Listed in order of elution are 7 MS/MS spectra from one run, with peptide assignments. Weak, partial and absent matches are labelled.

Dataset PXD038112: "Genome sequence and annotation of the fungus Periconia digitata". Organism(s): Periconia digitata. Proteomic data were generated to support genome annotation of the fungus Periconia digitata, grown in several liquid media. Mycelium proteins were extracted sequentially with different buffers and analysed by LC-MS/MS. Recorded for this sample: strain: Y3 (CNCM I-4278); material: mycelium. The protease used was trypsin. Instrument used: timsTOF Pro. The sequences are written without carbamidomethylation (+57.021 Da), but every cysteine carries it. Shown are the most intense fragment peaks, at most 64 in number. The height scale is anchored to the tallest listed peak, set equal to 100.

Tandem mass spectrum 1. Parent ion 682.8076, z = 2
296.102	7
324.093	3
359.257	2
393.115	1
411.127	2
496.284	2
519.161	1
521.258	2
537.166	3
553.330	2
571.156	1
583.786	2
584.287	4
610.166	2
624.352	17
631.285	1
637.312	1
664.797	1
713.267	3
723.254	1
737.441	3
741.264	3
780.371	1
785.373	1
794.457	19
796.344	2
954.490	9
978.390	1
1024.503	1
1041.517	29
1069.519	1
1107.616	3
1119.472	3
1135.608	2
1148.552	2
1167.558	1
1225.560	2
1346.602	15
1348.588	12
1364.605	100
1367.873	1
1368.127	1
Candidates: not identified

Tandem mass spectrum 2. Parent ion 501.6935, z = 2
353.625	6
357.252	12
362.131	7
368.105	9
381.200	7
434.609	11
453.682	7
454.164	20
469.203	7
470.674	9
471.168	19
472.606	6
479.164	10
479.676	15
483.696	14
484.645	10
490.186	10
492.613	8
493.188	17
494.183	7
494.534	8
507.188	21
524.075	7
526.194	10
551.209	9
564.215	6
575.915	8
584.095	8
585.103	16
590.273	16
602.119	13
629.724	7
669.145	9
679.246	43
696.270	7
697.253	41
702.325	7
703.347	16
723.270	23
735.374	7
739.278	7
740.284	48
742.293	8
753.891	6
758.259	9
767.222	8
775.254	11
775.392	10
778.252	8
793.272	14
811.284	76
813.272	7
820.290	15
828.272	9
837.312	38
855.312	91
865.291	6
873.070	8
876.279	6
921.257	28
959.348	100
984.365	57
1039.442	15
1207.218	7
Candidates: unidentified

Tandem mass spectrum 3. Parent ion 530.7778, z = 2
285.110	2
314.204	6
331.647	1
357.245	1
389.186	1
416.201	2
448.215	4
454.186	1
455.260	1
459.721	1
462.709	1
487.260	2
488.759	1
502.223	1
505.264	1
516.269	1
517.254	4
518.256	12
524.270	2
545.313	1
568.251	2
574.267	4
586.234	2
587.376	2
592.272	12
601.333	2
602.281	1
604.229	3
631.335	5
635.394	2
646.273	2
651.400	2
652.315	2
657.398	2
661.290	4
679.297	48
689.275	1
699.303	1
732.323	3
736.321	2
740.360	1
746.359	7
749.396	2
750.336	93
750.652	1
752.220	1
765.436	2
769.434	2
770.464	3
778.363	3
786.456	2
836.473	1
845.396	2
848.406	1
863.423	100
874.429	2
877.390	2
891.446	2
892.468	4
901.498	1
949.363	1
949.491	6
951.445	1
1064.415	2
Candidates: none found

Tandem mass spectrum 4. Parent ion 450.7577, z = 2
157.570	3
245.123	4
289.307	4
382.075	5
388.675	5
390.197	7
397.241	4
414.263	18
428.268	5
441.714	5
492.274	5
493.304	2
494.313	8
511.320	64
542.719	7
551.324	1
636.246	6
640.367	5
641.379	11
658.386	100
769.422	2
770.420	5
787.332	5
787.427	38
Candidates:
  IEFPPLGK (probable, 90%)
Precursor error: -12.0 ppm
Bond coverage: 4 of 7
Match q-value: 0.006
What each peak is:
157.570	3	?
245.123	4	?
289.307	4	?
382.075	5	?
388.675	5	?
390.197	7	b3
397.241	4	y4-NH3
414.263	18	y4
428.268	5	?
441.714	5	?
492.274	5	?
493.304	2	?
494.313	8	?
511.320	64	y5
542.719	7	?
551.324	1	?
636.246	6	?
640.367	5	?
641.379	11	?
658.386	100	y6
769.422	2	y7-H2O
770.420	5	?
787.332	5	?
787.427	38	y7

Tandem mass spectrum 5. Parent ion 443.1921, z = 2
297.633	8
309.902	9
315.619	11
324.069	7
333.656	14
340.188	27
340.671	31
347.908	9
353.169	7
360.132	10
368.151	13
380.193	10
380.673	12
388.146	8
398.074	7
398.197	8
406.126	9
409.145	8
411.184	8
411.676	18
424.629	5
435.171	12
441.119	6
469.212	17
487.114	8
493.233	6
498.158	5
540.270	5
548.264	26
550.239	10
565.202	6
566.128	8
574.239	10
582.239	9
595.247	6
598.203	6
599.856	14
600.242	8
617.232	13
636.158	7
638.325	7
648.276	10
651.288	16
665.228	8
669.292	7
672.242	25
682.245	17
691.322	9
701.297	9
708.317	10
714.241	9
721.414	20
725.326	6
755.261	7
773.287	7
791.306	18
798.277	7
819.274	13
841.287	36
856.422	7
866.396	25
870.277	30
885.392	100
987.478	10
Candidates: no confident match

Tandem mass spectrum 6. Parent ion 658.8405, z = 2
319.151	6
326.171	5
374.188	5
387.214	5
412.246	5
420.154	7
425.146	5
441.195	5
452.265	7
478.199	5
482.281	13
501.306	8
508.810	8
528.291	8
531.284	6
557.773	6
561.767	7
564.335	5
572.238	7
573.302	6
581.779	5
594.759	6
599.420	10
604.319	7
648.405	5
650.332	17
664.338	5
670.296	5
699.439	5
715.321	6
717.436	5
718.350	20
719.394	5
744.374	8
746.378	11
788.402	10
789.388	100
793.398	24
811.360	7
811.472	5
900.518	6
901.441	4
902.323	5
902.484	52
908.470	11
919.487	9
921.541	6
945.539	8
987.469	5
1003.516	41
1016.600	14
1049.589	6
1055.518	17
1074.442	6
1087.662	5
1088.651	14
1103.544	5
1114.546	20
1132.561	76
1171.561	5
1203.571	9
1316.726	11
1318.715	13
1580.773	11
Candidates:
  LAETIANFFYK (confident, 98%)
Precursor error: -11.2 ppm
Bond coverage: 6 of 10
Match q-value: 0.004
What each peak is:
319.151	6	?
326.171	5	?
374.188	5	?
387.214	5	?
412.246	5	?
420.154	7	?
425.146	5	?
441.195	5	?
452.265	7	?
478.199	5	?
482.281	13	?
501.306	8	?
508.810	8	?
528.291	8	b5
531.284	6	?
557.773	6	y9-H2O++
561.767	7	?
564.335	5	?
572.238	7	?
573.302	6	?
581.779	5	?
594.759	6	?
599.420	10	?
604.319	7	y4
648.405	5	?
650.332	17	prec-NH3++
664.338	5	?
670.296	5	?
699.439	5	?
715.321	6	?
717.436	5	?
718.350	20	y5
719.394	5	?
744.374	8	?
746.378	11	?
788.402	10	?
789.388	100	y6
793.398	24	?
811.360	7	?
811.472	5	?
900.518	6	?
901.441	4	?
902.323	5	?
902.484	52	y7
908.470	11	?
919.487	9	?
921.541	6	?
945.539	8	?
987.469	5	?
1003.516	41	y8
1016.600	14	?
1049.589	6	?
1055.518	17	?
1074.442	6	?
1087.662	5	?
1088.651	14	?
1103.544	5	?
1114.546	20	y9-H2O
1132.561	76	y9
1171.561	5	?
1203.571	9	?
1316.726	11	?
1318.715	13	?
1580.773	11	?

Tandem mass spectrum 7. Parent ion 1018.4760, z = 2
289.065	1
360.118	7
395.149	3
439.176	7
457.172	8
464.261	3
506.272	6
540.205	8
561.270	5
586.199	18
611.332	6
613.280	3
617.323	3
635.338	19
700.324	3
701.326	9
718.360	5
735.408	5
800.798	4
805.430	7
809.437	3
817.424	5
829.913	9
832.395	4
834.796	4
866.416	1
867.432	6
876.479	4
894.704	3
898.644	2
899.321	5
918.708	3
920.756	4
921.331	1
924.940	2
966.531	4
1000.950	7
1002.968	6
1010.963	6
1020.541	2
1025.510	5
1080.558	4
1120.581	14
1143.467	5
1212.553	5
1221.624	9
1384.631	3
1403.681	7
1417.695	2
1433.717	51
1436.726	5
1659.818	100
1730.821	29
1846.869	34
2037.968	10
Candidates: unassigned